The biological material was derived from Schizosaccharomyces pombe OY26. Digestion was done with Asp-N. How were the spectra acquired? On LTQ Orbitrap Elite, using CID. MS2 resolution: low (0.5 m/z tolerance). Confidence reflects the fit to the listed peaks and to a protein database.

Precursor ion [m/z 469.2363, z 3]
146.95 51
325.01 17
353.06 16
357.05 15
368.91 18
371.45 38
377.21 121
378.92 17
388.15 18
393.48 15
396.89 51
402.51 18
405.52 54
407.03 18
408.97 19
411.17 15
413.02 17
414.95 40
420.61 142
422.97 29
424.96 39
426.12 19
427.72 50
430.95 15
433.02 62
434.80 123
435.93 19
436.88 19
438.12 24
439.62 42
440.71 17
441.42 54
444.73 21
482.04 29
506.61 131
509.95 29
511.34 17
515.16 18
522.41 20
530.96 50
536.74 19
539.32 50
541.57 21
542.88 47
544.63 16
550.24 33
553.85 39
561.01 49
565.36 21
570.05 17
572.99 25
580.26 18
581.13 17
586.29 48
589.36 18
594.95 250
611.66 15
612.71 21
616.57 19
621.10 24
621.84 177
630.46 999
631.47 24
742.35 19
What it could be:
1. DGKKLQVMC(cam)QAQ [low]
2. RLSSAAC(cam)VALPTC(cam) [very low]
Another sequence also explains some of the peaks.
Measured neutral mass: 1404.687 Da
Peak identities, taking the likeliest candidate:
146.95  y1
420.61  b11^3+
530.96  b9^2+
594.95  b10^2+
630.46  b11^2+